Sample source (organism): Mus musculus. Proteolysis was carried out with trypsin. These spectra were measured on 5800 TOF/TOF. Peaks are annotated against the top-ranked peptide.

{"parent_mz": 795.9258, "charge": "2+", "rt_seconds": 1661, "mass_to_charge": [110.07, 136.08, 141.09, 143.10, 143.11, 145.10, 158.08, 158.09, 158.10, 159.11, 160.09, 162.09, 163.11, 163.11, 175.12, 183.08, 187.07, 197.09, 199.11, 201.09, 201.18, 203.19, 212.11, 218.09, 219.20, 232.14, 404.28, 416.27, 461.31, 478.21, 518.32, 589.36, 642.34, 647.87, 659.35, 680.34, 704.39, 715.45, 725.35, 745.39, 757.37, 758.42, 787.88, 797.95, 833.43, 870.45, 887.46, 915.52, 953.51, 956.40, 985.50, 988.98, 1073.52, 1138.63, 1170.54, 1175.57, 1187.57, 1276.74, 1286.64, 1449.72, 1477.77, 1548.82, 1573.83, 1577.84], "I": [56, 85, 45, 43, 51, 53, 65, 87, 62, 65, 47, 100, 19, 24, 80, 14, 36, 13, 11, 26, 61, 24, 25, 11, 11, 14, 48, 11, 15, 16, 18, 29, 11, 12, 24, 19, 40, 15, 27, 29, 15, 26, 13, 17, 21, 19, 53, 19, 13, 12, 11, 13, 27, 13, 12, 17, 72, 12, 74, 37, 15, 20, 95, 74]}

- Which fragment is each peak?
  y1 +R (175.12), y2 +G (232.14), y4 +AL (416.27), y7 +GGE (659.35), y8 +V (758.42), y9 +E (887.46), y11 +AD (1073.52), y12 +N (1187.57), b1 +[+304.2054]-V (404.28), b2 +N (518.32), b3 +A (589.36), b4 +D (704.39), b5 +E (833.43), y1-NH3 (158.09), y12-NH3 (1170.54)

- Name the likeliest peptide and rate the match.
  [+304.2054]-VNADEVGGEALGR
Confidence: confident

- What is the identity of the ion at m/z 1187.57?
  The peak at m/z 1187.57 is the ion y12, which here means the last 12 residues (NADEVGGEALGR), charge 1+.

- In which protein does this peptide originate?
  Beta-globin (Hbbt1, A8DUK2), residues 19 to 31; it is shared, with other genes numbering 1.

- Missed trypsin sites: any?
  Missed cleavages: none.